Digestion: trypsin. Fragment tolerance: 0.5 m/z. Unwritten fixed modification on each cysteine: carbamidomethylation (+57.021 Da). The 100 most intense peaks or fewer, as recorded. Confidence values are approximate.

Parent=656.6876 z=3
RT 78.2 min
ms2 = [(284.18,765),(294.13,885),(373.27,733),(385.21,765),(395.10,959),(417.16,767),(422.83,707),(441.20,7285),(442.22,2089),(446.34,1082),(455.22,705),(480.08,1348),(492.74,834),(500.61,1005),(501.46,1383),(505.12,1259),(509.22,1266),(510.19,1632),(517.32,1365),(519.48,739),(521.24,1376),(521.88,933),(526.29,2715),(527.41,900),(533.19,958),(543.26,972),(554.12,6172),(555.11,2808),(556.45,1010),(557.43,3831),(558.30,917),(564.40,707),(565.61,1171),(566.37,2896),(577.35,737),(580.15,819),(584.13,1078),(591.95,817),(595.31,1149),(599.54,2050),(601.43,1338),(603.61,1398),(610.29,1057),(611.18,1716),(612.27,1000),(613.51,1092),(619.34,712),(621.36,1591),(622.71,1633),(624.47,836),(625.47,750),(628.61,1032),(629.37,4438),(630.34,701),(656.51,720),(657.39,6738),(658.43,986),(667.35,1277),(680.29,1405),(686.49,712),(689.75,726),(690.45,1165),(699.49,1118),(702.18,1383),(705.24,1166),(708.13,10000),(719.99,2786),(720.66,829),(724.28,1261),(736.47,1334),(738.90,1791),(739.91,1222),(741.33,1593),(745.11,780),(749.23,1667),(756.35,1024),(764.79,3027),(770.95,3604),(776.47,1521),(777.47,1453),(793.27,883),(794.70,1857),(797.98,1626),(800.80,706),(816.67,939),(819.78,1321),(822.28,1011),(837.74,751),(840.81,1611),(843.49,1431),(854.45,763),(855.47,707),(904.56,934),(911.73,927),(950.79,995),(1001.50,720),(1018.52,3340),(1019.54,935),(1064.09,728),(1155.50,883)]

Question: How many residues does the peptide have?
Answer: Its length is 17 residues.

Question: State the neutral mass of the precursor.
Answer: Computed: 1967.041 Da. Method: (m/z − 1.00728) × 3.

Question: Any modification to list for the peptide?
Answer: Yes, cyclisation to pyroglutamate on the N-terminus.

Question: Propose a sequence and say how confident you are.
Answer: (-17.03)-QTLDLLGLINQFSTFFK
Estimated probability: 0.99
Alternatives: none

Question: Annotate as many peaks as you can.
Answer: y(2) (294.13) | y(5) (629.37) | y(6) (776.47) | y(7) (904.56) | y(8) (1018.52) | y(9)++ (566.37) | y(12)++ (708.13) | b(6) (667.35) | b(16)++ (911.73) | y(8)-NH3 (1001.50) | y(9)-H2O++ (557.43) | a(5) (526.29) | b(4) or y(3) (441.20) | y(13)++ or b(14)++ (764.79) | y(5) isotope (630.34) | y(8) isotope (1019.54)

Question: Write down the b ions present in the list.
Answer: b6 and b16.

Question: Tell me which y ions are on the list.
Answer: y2, y5, y6, y7, y8, y9 and y12.

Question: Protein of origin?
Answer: G-protein coupled receptor 37-like 1 (Gpr37l1, Q99JG2, Mus musculus), residues 392 to 408 (not unique: other genes encoding it, 1).

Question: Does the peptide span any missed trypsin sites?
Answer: No missed sites.